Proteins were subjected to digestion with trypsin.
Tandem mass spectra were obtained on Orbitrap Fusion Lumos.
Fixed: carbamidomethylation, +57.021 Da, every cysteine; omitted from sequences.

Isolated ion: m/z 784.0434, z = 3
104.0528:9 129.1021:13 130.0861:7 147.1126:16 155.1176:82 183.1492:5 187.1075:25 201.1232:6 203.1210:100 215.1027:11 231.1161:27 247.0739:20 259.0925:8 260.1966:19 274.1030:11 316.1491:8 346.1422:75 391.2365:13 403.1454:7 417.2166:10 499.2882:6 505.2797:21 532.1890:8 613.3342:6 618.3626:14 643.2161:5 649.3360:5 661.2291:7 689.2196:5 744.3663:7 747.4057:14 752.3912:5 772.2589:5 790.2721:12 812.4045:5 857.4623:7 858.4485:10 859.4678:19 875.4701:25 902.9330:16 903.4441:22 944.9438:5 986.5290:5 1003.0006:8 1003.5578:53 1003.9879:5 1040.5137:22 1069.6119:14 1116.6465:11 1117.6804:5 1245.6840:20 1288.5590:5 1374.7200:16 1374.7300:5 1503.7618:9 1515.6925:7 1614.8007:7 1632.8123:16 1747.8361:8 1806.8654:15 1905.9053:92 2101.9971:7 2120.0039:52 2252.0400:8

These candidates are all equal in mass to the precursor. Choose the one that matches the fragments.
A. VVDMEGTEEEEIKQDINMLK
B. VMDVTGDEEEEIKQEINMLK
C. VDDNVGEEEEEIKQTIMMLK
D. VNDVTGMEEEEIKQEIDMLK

Answer: B (VMDVTGDEEEEIKQEINMLK).

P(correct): 99%
Explained peaks:
- 104.0528: Imm-M
- 129.1021: y1-H2O
- 130.0861: y1-NH3
- 147.1126: y1
- 187.1075: int. DV-CO
- 201.1232: int. VT
- 203.1210: a2
- 215.1027: int. DV
- 231.1161: b2
- 247.0739: int. MD
- 259.0925: int. EE
- 260.1966: y2
- 274.1030: int. TGD
- 316.1491: int. DVT
- 346.1422: b3
- 391.2365: y3
- 403.1454: int. TGDE
- 499.2882: int. EIKQ
- 505.2797: y4
- 618.3626: y5
- 747.4057: y6
- 752.3912: y12²⁺
- 875.4701: y7
- 902.9330: y15²⁺
- 944.9438: y16-NH3²⁺
- 986.5290: y8-NH3
- 1003.0006: y17²⁺
- 1003.5578: y8
- 1116.6465: y9
- 1245.6840: y10
- 1374.7300: y11
- 1503.7618: y12
- 1614.8007: y13-H2O
- 1632.8123: y13
- 1747.8361: y14
- 1905.9053: y16
- 2101.9971: y18-H2O
- 2120.0039: y18